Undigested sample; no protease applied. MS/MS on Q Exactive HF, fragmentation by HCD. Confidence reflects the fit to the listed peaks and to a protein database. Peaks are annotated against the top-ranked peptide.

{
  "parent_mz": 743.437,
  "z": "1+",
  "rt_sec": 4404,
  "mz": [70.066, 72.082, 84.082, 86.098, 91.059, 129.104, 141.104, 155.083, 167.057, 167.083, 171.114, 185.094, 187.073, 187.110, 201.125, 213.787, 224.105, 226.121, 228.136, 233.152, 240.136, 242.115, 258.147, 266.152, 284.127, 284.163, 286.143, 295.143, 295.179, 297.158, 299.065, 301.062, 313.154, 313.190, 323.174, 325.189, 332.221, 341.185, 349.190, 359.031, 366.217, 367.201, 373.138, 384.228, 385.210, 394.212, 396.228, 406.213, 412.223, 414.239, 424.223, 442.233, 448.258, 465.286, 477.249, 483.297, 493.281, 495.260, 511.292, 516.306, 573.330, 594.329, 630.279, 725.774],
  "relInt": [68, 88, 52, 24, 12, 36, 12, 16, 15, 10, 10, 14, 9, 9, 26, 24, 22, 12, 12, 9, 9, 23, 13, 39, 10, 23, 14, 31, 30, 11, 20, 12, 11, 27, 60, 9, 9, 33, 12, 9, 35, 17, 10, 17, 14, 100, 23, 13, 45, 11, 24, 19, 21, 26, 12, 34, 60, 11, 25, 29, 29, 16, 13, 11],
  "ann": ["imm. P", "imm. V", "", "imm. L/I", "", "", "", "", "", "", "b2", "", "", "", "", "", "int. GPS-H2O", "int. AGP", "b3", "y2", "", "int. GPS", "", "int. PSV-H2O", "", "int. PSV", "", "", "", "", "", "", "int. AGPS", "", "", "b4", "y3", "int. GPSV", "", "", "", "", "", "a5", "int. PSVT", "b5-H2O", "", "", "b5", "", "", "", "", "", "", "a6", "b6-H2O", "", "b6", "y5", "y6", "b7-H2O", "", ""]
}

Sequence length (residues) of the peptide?
Length: 8 residues.

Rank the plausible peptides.
VAGPSVTL (confidence 0.99)

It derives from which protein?
Semaphorin-4C (SEMA4C, Q9C0C4), residues 646 to 653.